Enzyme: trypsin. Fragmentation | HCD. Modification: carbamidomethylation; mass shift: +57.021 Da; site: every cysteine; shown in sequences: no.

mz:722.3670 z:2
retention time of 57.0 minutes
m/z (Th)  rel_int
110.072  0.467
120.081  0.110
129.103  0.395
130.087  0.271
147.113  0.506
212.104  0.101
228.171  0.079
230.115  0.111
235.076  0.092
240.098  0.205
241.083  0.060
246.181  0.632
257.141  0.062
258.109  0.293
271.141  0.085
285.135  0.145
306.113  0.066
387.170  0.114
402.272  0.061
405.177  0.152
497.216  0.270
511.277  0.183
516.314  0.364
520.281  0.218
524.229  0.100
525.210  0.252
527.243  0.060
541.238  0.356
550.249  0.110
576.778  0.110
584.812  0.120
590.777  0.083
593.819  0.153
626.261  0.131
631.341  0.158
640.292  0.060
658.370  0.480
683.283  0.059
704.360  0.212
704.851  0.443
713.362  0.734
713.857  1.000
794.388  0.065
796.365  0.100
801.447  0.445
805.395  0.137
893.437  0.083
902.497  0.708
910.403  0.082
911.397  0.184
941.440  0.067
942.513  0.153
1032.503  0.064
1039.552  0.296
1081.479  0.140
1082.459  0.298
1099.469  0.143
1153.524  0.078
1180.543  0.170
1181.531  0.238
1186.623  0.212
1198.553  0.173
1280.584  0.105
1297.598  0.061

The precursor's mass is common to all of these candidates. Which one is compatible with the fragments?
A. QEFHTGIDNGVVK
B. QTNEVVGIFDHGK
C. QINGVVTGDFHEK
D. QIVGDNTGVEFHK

A

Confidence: 99%
Matched peaks: 713.86 prec-NH3++, 713.36 prec-H2O++, 902.50 y9, 246.18 y2, 147.11 y1, 110.07 imm(H), 801.45 y8, 129.10 y1-H2O, 516.31 y5, 541.24 b10-H2O++, 1082.46 b10-NH3, 1039.55 y10, 258.11 b2, 130.09 y1-NH3, 525.21 b4-NH3, 1181.53 b11-NH3, 520.28 y10++, 1186.62 y11, 240.10 b2-H2O, 911.40 b8-NH3, 511.28 y10-H2O++, 1198.55 b11, 1180.54 b11-H2O, 631.34 y6, 593.82 y11++, 405.18 b3, 285.14 FH internal, 1099.47 b10, 1081.48 b10-H2O, 626.26 b5-NH3, 584.81 y11-H2O++, 387.17 b3-H2O, 230.12 a2, 550.25 b10++, 120.08 imm(F), 1280.58 b12-NH3, 524.23 b4-H2O, 796.37 b7-NH3, 271.14 NGV internal, 590.78 b11-H2O++, 910.40 b8-H2O, 228.17 y2-H2O, 257.14 FH-CO internal, 402.27 y4, 241.08 b2-NH3, 683.28 b6-NH3